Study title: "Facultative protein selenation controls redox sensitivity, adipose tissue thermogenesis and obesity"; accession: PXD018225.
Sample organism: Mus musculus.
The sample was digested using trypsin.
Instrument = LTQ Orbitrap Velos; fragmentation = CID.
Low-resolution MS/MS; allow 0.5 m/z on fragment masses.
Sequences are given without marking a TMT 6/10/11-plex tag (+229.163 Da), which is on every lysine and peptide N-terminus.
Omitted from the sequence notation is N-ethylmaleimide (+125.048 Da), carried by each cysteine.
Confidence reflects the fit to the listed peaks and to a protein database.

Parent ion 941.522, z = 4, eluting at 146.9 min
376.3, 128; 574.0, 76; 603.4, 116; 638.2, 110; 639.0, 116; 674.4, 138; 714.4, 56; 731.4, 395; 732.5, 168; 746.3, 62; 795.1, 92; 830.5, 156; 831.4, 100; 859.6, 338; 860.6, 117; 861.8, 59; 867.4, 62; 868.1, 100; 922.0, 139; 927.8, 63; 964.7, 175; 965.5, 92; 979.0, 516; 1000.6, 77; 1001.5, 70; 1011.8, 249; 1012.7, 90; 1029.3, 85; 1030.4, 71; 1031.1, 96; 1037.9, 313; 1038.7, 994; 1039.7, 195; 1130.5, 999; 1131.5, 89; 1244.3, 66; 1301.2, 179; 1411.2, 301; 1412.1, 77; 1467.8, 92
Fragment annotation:
  376.3 y1
  603.4 y3
  674.4 y4
  731.4 y5
  830.5 y6
  1000.6 y8
  574.0 b6^2
  638.2 b7^2
  795.1 b10^2
  859.6 b11^2
  964.7 b13^2
  1037.9 b14^2
  1244.3 b18^2
  1301.2 b19^2
  1411.2 b21^2
  714.4 y5-17
  1029.3 b14-18^2
  732.5 y5 M+1
  831.4 y6 M+1
Suggested sequence: KMDVTIEPSEEPLFPADELYGIVGANLK (confidence 99%)
Molecular formula: C163[13C]12H279N34[15N]3O51S
Calculated monoisotopic mass: 3762.0410 Da
Bonds covered: 15 of 27
Residues the ladder does not order: K1-I6, P8-E10, P12-L13, P15-E18, N26-L27